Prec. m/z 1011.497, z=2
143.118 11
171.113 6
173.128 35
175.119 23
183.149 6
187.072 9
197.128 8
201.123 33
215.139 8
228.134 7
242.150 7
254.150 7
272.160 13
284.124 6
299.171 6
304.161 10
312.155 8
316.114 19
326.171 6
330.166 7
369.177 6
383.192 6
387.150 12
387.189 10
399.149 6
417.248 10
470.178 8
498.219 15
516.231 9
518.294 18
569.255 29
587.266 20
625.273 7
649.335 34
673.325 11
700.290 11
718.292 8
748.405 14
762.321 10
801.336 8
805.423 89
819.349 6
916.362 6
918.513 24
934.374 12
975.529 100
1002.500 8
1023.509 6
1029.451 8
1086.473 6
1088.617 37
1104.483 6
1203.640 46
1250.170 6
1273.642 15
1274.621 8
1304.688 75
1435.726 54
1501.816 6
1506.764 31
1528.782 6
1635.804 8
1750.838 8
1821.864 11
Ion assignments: y1 +R at 175.119 | y2 +E at 304.161 | y3 +L at 417.248 | y4 +T at 518.294 | y5 +M at 649.335 | y6 +V at 748.405 | y7 +G at 805.423 | y8 +I at 918.513 | y9 +G at 975.529 | y10 +L at 1088.617 | y11 +D at 1203.640 | y12 +T at 1304.688 | y13 +M at 1435.726 | y14 +A at 1506.764 | y15 +E at 1635.804 | y16 +D at 1750.838 | y17 +A at 1821.864 | b2 +TV at 201.123 | b3 +A at 272.160 | b4 +D at 387.189 | b5 +E at 516.231 | b6 +A at 587.266 | b8 +MT at 819.349 | b9 +D at 934.374 | b11 +LG at 1104.483 | b3-H2O at 254.150 | b4-H2O at 369.177 | b5-H2O at 498.219 | b6-H2O at 569.255 | b7-H2O at 700.290 | b8-H2O at 801.336 | b9-H2O at 916.362 | b10-H2O at 1029.451 | b11-H2O at 1086.473 | a2 at 173.128 | prec-H2O^2 at 1002.500 | int VA-CO at 143.118 | int VA at 171.113 | int AD at 187.072 | int TL-H2O at 197.128 | int TL at 215.139 | int GIG at 228.134 | int TDL-H2O at 312.155 | int ADE at 316.114 | int TDL at 330.166 | int ADEA at 387.150
Peptide matches:
1) TVADEAMTDLGIGVMTLER - very high
Elemental formula: C84H144N22O31S2; Monoisotopic mass: 2020.9809 Da; Intensity explained: 88%; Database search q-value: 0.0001; Residues the ladder does not order: T1-V2

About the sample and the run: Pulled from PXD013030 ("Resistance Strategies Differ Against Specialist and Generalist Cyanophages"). Sample details: organism: Synechococcus; treatment: cyanophage infection. Digestion of the proteins employed trypsin. Note that the data were acquired on Q Exactive with HCD fragmentation.